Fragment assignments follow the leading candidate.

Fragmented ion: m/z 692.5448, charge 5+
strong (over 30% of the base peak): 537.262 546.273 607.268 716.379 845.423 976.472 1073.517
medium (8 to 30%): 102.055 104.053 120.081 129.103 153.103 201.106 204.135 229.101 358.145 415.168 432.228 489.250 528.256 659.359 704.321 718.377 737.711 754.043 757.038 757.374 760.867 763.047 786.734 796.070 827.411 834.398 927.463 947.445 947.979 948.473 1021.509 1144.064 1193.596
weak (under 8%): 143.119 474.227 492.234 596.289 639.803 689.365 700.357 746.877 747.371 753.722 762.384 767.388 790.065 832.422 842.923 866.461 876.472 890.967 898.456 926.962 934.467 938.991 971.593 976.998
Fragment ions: 204.135 is y2; 432.228 is y4; 489.250 is y5; 546.273 is y6; 659.359 is y7; 716.379 is y8; 845.423 is y9; 976.472 is y10; 1073.517 is y11; 537.262 is y11²⁺; 492.234 is b4; 607.268 is b5; 704.321 is b6; 832.422 is b7; 947.445 is b8; 474.227 is b8²⁺; 596.289 is b10²⁺; 639.803 is b11²⁺; 760.867 is b13²⁺; 834.398 is b14²⁺; 898.456 is b15²⁺; 947.979 is b16²⁺; 1021.509 is b17²⁺; 700.357 is b18³⁺; 1144.064 is b20²⁺; 763.047 is b20³⁺; 1193.596 is b21²⁺; 796.070 is b21³⁺; 129.103 is y1-H2O; 827.411 is y9-H2O; 528.256 is y11-H2O²⁺; 938.991 is b16-H2O²⁺; 201.106 is internal PM-CO; 229.101 is internal PM; 358.145 is internal PME; 415.168 is internal PMEG; 102.055 is E immonium; 104.053 is M immonium; 120.081 is F immonium; 948.473 is b16²⁺ M+1
Candidate sequences:
- MFGRDPKDPFSEIFKVFGMGVPMEGLGGPMGK: 0.99
PTMs: none
Calculated mass: 3457.6695 Da
Error: +5.2 ppm
Intensity explained: 80%
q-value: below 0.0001
Protein's organism: Methanococcus maripaludis
Neutral mass: 3457.688 Da
Order not fixed by the main ion series: M1-R4, P9-F10, E12-I13, M19-G20, P29-M30, G31-K32

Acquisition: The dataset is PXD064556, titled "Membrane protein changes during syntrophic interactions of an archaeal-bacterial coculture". Species in the dataset: Nitratidesulfovibrio vulgaris str. Hildenborough and Methanococcus maripaludis S2. Sample details: material: whole cells; medium: CCMA medium, anaerobic, 37 °C; time: stationary phase. Proteins were subjected to digestion with trypsin. MS/MS on Orbitrap Exploris 480, fragmentation by HCD.